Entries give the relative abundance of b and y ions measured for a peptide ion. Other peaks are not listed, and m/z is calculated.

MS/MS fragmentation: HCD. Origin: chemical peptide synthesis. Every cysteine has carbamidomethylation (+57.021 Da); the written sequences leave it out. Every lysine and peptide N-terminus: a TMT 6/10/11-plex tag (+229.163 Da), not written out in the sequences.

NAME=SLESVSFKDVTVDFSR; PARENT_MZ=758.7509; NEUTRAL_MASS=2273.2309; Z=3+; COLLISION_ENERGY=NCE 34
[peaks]
(175.119,24) [y1]
(262.151,3) [y2]
(317.202,11) [b1]
(409.219,100) [y3]
(430.286,9) [b2]
(524.246,5) [y4]
(559.329,14) [b3]
(623.315,4) [y5]
(646.361,11) [b4]
(648.361,4) [y9^2]
(668.897,18) [b8^2]
(721.896,6) [y10^2]
(724.362,6) [y6]
(726.411,68) [b9^2]
(745.429,10) [b5]
(765.412,12) [y11^2]
(775.945,17) [b10^2]
(814.946,3) [y12^2]
(823.431,21) [y7]
(826.469,10) [b11^2]
(832.461,6) [b6]
(858.462,13) [y13^2]
(876.003,7) [b12^2]
(922.983,5) [y14^2]
(933.517,71) [b13^2]
(938.458,4) [y8]
(979.530,7) [b7]
(1007.051,4) [b14^2]
(1050.567,13) [b15^2]

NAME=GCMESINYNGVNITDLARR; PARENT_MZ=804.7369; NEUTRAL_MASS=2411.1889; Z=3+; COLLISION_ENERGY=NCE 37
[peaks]
(175.119,40) [y1]
(258.174,100) [y4^2]
(287.192,5) [b1]
(331.220,3) [y2]
(366.212,4) [y6^2]
(402.257,5) [y3]
(422.754,5) [y7^2]
(447.222,16) [b2]
(479.775,9) [y8^2]
(515.341,21) [y4]
(529.309,6) [y9^2]
(557.820,79) [y10^2]
(578.263,17) [b3]
(630.368,4) [y5]
(696.373,8) [y12^2]
(707.305,40) [b4]
(731.416,10) [y6]
(794.337,64) [b5]
(844.500,3) [y7]
(853.453,6) [y15^2]
(907.422,34) [b6]
(958.543,11) [y8]
(1021.464,40) [b7]
(1114.633,7) [y10]
(1119.546,11) [b18^2]

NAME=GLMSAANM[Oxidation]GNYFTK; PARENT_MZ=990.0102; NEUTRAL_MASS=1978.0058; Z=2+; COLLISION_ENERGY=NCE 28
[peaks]
(287.192,1) [b1]
(376.276,7) [y1]
(400.276,4) [b2]
(477.323,4) [y2]
(531.316,5) [b3]
(618.348,4) [b4]
(624.392,3) [y3]
(689.385,4) [b5]
(760.422,4) [b6]
(787.455,2) [y4]
(874.465,3) [b7]
(901.498,2) [y5]
(958.520,100) [y6]

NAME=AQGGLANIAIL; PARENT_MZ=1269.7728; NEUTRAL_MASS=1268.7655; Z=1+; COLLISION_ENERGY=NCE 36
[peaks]
(301.207,19) [b1]
(429.266,20) [b2]
(486.287,10) [b3]
(543.309,39) [b4]
(656.393,44) [b5]
(727.430,40) [b6]
(841.473,100) [b7]
(954.557,31) [b8]
(1025.594,27) [b9]
(1138.678,5) [b10]

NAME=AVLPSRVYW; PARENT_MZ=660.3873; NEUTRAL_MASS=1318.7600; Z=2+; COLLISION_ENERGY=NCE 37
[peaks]
(205.097,15) [y1]
(301.207,39) [b1]
(368.160,16) [y2]
(400.276,49) [b2]
(427.276,47) [b6^2]
(476.811,8) [b7^2]
(513.360,100) [b3]
(558.342,17) [b8^2]
(610.413,1) [b4]
(623.330,3) [y4]
(697.445,12) [b5]
(710.362,3) [y5]
(807.415,50) [y6]
(853.546,1) [b6]
(920.499,33) [y7]
(1019.567,38) [y8]
(1115.677,2) [b8]

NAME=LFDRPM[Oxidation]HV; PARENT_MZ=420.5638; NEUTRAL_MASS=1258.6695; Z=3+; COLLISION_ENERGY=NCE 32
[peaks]
(118.086,80) [y1]
(250.120,5) [y4^2]
(255.145,39) [y2]
(328.171,9) [y5^2]
(343.254,45) [b1]
(381.229,93) [b4^2]
(402.181,5) [y3]
(429.755,34) [b5^2]
(459.219,2) [y7^2]
(490.323,25) [b2]
(499.233,7) [y4]
(503.273,100) [b6^2]
(571.803,52) [b7^2]
(605.350,57) [b3]
(761.451,2) [b4]
(917.430,2) [y7]
(1005.539,2) [b6]

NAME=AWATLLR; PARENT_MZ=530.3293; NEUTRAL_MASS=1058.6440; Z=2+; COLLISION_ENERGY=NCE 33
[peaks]
(175.119,100) [y1]
(288.203,4) [y2]
(301.207,27) [b1]
(401.287,1) [y3]
(487.287,6) [b2]
(502.335,2) [y4]
(558.324,8) [b3]
(573.372,5) [y5]
(659.371,16) [b4]
(759.451,9) [y6]
(772.456,20) [b5]
(885.540,10) [b6]

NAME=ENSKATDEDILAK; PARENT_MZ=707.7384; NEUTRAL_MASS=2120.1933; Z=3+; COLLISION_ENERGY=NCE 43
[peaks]
(359.213,53) [b1]
(376.276,100) [y1]
(447.313,98) [y2]
(459.279,17) [y6^2]
(473.256,24) [b2]
(494.795,10) [b5^2]
(545.319,8) [b6^2]
(560.288,18) [b3]
(560.397,51) [y3]
(602.832,51) [b7^2]
(667.354,9) [b8^2]
(673.481,34) [y4]
(724.867,82) [b9^2]
(781.409,7) [b10^2]
(788.508,9) [y5]
(837.951,2) [b11^2]
(882.001,2) [y12^2]
(917.546,13) [b4]
(988.583,2) [b5]
(1032.578,4) [y7]
(1133.625,4) [y8]
(1204.657,7) [b7]
(1448.727,3) [b9]

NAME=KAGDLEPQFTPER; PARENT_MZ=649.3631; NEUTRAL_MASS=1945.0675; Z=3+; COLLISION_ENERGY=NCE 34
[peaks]
(175.119,19) [y1]
(294.218,4) [b1^2]
(329.736,4) [b2^2]
(358.247,3) [b3^2]
(401.214,9) [y3]
(415.760,100) [b4^2]
(437.725,17) [y7^2]
(472.302,16) [b5^2]
(502.262,6) [y4]
(536.824,90) [b6^2]
(585.350,9) [b7^2]
(587.428,2) [b1]
(722.914,9) [b9^2]
(773.438,8) [b10^2]
(777.389,6) [y6]
(874.442,40) [y7]
(886.485,5) [b12^2]
(943.598,3) [b5]
(1003.484,3) [y8]
(1072.640,9) [b6]
(1116.568,12) [y9]
(1359.654,1) [y12]